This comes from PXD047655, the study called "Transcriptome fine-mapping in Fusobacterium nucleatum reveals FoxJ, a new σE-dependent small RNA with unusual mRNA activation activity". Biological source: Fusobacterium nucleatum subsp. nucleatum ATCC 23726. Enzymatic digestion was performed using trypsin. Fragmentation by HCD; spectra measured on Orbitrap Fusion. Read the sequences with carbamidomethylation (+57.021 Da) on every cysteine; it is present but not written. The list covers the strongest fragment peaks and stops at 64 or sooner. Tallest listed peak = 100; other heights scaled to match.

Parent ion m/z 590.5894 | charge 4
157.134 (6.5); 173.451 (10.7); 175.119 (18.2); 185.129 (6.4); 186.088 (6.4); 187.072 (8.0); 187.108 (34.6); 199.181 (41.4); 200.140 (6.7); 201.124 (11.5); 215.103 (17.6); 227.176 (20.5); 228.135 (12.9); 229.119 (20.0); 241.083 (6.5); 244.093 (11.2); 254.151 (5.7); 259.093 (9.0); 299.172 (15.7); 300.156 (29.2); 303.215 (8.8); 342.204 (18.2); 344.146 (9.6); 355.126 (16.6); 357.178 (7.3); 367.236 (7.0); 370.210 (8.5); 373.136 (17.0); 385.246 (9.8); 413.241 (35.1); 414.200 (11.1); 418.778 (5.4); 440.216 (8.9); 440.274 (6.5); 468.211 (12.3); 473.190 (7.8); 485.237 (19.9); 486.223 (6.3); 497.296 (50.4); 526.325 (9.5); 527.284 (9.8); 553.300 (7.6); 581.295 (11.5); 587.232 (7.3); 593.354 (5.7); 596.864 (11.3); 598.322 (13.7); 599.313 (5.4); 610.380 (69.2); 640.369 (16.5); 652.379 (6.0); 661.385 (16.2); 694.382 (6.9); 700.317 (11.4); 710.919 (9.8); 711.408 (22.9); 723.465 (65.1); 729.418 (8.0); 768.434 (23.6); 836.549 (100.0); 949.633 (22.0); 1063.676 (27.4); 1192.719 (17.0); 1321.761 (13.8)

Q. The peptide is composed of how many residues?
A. The peptide is 21 residues long.

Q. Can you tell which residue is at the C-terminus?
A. R = arginine.

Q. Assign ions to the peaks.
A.
175.119 → y1 +R
303.215 → y2 +K
440.274 → y3 +H
497.296 → y4 +G
610.380 → y5 +L
723.465 → y6 +I
836.549 → y7 +L
418.778 → y7^2
949.633 → y8 +I
1063.676 → y9 +N
1192.719 → y10 +E
596.864 → y10^2
1321.761 → y11 +E
661.385 → y11^2
710.919 → y12^2 +V
768.434 → y13^2 +D
227.176 → b2 +II
342.204 → b3 +D
413.241 → b4 +A
526.325 → b5 +L
640.369 → b6 +N
711.408 → b7 +A
593.354 → y5-NH3
652.379 → y11-H2O^2
694.382 → b7-NH3
199.181 → a2
385.246 → a4
157.134 → internal-AL-CO
185.129 → internal-AL
186.088 → internal-NA
187.072 → internal-DA
187.108 → internal-DV-CO
200.140 → internal-LN-CO
201.124 → internal-ID-CO
215.103 → internal-DV
228.135 → internal-LN
229.119 → internal-ID
241.083 → internal-EE-H2O
244.093 → internal-EN
259.093 → internal-EE
299.172 → internal-ALN
300.156 → internal-IDA
344.146 → internal-DVE
355.126 → internal-EEN-H2O
357.178 → internal-ENI
370.210 → internal-ALNA
373.136 → internal-EEN
414.200 → internal-DALN
473.190 → internal-DVEE
486.223 → internal-EENI

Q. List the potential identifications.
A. IIDALNALDVEENILILGHKR 99%

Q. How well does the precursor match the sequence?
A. Calculated m/z 590.5891 implies an error of +0.6 ppm.

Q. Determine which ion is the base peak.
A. The ion y7 accounts for m/z 836.549: the last 7 residues (LILGHKR), charge 1+.